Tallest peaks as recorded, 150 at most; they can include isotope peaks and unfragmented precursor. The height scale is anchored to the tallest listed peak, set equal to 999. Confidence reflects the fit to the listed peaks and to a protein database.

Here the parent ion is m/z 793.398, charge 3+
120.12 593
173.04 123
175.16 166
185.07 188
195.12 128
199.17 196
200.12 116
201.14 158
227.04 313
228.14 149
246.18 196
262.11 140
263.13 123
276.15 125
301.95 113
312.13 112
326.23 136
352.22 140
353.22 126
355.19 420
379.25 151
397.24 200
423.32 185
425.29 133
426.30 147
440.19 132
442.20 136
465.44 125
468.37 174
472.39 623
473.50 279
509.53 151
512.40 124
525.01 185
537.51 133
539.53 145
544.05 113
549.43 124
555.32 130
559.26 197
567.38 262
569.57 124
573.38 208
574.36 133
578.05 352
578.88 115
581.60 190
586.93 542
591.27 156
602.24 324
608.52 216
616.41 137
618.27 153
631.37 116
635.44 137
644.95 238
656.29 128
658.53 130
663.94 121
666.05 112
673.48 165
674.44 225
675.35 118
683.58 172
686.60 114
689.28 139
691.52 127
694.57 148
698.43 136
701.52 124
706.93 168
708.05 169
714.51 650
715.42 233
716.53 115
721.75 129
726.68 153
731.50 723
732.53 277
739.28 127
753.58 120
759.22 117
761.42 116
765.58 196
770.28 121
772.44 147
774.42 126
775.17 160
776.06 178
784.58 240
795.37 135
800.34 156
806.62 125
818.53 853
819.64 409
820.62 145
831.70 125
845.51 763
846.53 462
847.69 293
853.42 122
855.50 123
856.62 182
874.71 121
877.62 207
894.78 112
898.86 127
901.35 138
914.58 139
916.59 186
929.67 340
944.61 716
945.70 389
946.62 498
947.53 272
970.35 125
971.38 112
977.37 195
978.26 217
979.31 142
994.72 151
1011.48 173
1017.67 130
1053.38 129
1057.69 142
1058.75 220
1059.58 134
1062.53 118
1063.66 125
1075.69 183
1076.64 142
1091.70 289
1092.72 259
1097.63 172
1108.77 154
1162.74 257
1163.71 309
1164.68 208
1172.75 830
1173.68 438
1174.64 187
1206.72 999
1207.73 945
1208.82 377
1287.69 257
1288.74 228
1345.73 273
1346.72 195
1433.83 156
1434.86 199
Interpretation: RVPDVFMVFDPEQSGTTPLSR
Estimated confidence: confident
Other possibilities: none close
Modified residues: none | Molecular formula: C105H164N28O33S | Protein match: Uncharacterized protein (TGME49_214880, S8GDJ8) | Protein positions: 823-843 | Species: Toxoplasma gondii | Observed mass: 2377.172 Da | Stretches of unproven order: R1-D4, P18-S20
Explained peaks: 120.12 = imm(F), 175.16 = y1, 423.32 = b7++, 468.37 = b4, 472.39 = y4, 549.43 = b5-H2O, 567.38 = b5, 573.38 = y5, 586.93 = y11++, 674.44 = y6, 675.35 = y6 iso1, 714.51 = b6, 715.42 = b6 iso1, 731.50 = y7, 732.53 = y7 iso1, 818.53 = y8, 819.64 = y8 iso1, 845.51 = b7, 846.53 = b7 iso1, 944.61 = b8, 945.70 = b8 iso1, 946.62 = y9, 947.53 = y9 iso1, 1075.69 = y10, 1076.64 = y10 iso1, 1091.70 = b9, 1172.75 = y11, 1173.68 = y11 iso1, 1206.72 = b10, 1207.73 = b10 iso1, 1287.69 = y12, 1288.74 = y12 iso1, 1434.86 = y13

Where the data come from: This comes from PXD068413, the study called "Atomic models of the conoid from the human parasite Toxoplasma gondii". The material is from Toxoplasma gondii. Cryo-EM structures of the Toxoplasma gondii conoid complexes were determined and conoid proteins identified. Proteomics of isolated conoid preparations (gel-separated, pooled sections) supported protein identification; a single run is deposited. Protein digestion was performed with trypsin. Note that the instrument was Orbitrap Eclipse. Low-resolution MS/MS; allow 0.5 m/z on fragment masses.